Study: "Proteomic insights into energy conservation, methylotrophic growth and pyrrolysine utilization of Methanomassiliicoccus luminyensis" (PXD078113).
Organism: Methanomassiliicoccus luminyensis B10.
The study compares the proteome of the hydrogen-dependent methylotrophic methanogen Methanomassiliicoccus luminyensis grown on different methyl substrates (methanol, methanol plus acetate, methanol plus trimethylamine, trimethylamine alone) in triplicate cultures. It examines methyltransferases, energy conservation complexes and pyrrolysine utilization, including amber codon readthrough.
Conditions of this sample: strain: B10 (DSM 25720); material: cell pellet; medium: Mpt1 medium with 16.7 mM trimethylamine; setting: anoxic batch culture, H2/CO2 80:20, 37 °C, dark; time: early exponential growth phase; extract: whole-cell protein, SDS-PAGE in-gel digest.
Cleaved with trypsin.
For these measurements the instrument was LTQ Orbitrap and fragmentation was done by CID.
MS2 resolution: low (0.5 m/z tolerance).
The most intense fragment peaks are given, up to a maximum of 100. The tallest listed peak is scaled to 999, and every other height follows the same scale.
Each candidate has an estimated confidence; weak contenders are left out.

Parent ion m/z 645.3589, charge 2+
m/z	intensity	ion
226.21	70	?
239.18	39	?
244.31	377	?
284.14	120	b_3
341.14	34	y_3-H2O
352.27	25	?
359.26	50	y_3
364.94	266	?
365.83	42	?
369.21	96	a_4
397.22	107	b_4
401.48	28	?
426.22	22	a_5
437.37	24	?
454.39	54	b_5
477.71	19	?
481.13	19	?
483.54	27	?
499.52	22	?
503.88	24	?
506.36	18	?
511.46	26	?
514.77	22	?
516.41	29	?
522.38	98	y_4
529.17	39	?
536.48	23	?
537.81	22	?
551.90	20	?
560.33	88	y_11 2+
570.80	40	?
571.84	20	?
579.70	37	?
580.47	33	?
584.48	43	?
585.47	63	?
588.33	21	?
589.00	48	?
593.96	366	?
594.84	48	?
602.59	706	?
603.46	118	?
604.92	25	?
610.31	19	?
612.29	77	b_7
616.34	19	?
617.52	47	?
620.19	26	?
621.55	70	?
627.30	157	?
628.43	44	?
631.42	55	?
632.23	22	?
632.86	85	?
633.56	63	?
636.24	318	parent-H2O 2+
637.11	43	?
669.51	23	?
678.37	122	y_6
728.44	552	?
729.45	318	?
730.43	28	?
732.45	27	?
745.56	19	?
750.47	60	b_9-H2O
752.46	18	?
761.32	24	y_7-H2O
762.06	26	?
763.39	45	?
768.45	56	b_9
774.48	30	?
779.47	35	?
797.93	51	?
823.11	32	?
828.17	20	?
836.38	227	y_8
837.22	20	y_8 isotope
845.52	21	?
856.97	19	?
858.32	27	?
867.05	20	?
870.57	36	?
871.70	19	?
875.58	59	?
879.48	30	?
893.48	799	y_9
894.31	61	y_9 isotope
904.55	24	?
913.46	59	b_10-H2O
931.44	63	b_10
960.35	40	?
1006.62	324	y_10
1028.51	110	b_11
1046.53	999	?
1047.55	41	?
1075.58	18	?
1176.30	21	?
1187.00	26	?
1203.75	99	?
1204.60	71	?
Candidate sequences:
#1 IGIIGGTGVYPDK (medium)
#2 IGIIGGTGVYDPK (very low)